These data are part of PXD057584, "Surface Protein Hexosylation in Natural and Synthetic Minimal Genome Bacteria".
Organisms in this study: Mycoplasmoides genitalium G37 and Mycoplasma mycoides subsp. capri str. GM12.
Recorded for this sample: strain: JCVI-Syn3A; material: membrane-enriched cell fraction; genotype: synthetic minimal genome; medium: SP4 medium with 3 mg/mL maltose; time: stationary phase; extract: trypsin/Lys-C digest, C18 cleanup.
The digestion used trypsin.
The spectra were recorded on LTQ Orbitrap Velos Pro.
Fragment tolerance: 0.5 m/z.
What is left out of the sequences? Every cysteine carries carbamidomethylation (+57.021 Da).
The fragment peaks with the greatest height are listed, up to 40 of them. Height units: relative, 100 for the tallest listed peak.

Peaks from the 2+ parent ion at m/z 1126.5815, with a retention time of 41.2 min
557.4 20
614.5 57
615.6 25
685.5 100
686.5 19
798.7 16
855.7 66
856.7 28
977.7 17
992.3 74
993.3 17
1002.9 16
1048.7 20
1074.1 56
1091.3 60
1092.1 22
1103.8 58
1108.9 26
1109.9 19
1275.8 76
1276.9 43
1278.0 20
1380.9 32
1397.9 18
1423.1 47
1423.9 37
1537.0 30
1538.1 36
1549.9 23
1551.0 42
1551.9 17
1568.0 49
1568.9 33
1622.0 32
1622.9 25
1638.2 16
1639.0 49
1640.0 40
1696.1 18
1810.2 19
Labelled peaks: 557.4 -> y5 | 614.5 -> y6 | 685.5 -> y7 | 798.7 -> y8 | 855.7 -> y9 | 1002.9 -> y10 | 1103.8 -> y11 | 1275.8 -> y13 | 1423.1 -> y14 | 1537.0 -> y15 | 1638.2 -> y16 | 992.3 -> y20²⁺ | 1048.7 -> y21²⁺ | 977.7 -> b10 | 1397.9 -> b14 | 1568.0 -> b16 | 1639.0 -> b17 | 1696.1 -> b18 | 1549.9 -> b16-H2O | 686.5 -> y7 13C | 856.7 -> y9 13C | 1276.9 -> y13 13C | 1423.9 -> y14 13C | 1568.9 -> b16 13C | 1640.0 -> b17 13C
Top hit: GVISSGNTNFGDTFGIAGPIISK
Confidence: near certain, 99%
Molecular formula: C100H158N26O33
Error: -0.0 ppm
Bond coverage: 13 of 22
Stretches of unproven order: G1-V2, S4-N7, G11-D12, P19-K23